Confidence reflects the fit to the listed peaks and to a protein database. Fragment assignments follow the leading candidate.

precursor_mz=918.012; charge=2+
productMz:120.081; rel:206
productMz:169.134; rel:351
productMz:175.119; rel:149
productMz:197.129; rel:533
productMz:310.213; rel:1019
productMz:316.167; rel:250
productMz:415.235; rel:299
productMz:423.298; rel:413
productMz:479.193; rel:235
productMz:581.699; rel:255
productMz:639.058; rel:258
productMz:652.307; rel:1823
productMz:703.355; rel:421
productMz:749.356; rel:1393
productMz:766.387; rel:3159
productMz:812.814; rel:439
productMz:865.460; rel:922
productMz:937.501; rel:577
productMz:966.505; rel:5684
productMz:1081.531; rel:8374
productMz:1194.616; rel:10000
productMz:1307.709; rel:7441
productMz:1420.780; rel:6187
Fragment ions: imm. F = 120.081 | PV-CO internal = 169.134 | y1 = 175.119 | PV internal = 197.129 | PVL internal = 310.213 | b3 = 316.167 | b4 = 415.235 | PVLL internal = 423.298 | PW[Dioxidation]Y internal = 479.193 | y4-NH3 = 652.307 | y5-NH3 = 749.356 | y5 = 766.387 | y6 = 865.460 | y7 = 966.505 | y8 = 1081.531 | y9 = 1194.616 | y10 = 1307.709 | y11 = 1420.780
Call: AFPVLLLDTVPW[Dioxidation]YLR
Probability: 0.85
Competing matches: another sequence or form [0.15]
Modified residues: dioxidation on W12
Molecular formula: C90H135N19O22
Calculated mass: 1834.0029 Da
Share of listed intensity explained: 96%
Bond coverage: 9 of 14
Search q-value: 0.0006
Protein: GPI-anchor transamidase component PIGT (PIGT, Q969N2)
Species: Homo sapiens
Neutral mass: 1834.009 Da
Stretches of unproven order: A1-P3, P11-L14

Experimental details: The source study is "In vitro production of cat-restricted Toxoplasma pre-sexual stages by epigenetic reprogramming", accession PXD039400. Species in the dataset: Homo sapiens and Toxoplasma gondii RH. Experimental condition: strain: RH AP2XII-1 mAID / AP2XI-2 mAID; material: infected human foreskin fibroblast cells; genotype: AP2XII-1 and AP2XI-2 conditional double knockdown (auxin-inducible degron); treatment: indole-3-acetic acid (AP2 depletion); time: 48 h; medium: DMEM with 10% fetal bovine serum. The digestion used trypsin. The experiment used Q Exactive HF as its mass spectrometer.